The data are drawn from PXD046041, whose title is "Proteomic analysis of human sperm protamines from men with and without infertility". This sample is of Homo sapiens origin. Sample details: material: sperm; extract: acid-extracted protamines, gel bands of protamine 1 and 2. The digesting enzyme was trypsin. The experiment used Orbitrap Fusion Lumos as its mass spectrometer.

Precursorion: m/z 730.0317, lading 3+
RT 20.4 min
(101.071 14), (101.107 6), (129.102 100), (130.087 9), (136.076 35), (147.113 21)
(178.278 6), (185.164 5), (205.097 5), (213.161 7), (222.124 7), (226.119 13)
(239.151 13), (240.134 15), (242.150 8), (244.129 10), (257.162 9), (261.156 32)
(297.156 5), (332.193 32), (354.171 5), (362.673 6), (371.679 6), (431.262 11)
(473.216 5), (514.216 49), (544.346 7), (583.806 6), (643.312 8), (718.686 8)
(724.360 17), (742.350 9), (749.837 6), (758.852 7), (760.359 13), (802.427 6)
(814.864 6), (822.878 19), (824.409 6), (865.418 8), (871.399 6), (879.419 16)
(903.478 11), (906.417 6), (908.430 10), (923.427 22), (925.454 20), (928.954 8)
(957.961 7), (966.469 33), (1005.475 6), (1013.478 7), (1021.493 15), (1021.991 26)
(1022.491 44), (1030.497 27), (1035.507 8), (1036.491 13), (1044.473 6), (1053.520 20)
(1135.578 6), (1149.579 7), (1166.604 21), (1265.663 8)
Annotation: y1 +K (147.113), y2 +N (261.156), y3 +A (332.193), y4 +V (431.262), y5 +L (544.346), y7 +E[Cation:Na]E (824.409), y8 +T (925.454), y9 +Q (1053.520), y10 +L (1166.604), y10²⁺ (583.806), y11 +V (1265.663), y18²⁺ (966.469), y19²⁺ +Q (1030.497), b2 +KQ (257.162), b8 (760.359), b9 +Y (923.427), b10 +V (1022.491), b11 +L (1135.578), b15²⁺ (822.878), b16²⁺ +L (879.419), b17²⁺ +V (928.954), b19²⁺ +AN (1021.493), y1-H2O (129.102), y1-NH3 (130.087), y2-NH3 (244.129), y8-NH3 (908.430), y9-H2O (1035.507), y9-NH3 (1036.491), y10-NH3 (1149.579), y18-NH3²⁺ (957.961), y19-NH3²⁺ (1021.991), b2-H2O (239.151), b2-NH3 (240.134), b3-NH3 (297.156), b8-H2O (742.350), b8-H2O²⁺ (371.679), b14-NH3²⁺ (749.837), a1 (101.107), p-NH3³⁺ (724.360), int VL-CO (185.164), int VL (213.161), int LQ (242.150), Q immonium (101.071), Y immonium (136.076)
Shortlist:
1. KQGGSQSSYVLQTEELVANK + a sodium ion in place of a proton (+21.982 Da) (site open)	90%
Taxon: Homo sapiens; Neutral mass: 2187.073 Da